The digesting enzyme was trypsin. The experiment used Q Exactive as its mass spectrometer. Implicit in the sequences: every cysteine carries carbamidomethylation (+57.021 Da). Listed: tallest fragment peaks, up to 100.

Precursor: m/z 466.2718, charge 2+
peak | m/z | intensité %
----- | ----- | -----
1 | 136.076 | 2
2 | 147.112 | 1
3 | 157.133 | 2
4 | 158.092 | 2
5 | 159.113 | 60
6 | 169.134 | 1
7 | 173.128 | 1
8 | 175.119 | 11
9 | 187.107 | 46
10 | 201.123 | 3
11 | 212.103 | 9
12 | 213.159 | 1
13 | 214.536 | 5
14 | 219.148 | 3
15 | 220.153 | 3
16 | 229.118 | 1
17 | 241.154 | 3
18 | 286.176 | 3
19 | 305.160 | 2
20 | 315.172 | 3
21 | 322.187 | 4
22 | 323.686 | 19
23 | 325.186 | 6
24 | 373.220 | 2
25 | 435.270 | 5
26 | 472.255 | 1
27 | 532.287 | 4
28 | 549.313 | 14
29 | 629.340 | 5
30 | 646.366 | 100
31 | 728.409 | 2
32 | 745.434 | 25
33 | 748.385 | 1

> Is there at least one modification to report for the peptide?
Modifications to report: none.

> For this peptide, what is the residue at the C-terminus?
Residue: arginine (R).

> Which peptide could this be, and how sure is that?
1. SVVPNIFR	99%

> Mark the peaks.
158.092,y1-NH3
159.113,a2
175.119,y1
187.107,b2
212.103,int PN
286.176,b3
305.160,y2-NH3
315.172,y5-NH3++
322.187,y2
323.686,y5++
325.186,int PNI
373.220,y6++
435.270,y3
472.255,int PNIF
532.287,y4-NH3
549.313,y4
629.340,y5-NH3
646.366,y5
728.409,y6-NH3
745.434,y6

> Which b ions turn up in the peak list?
b2 and b3.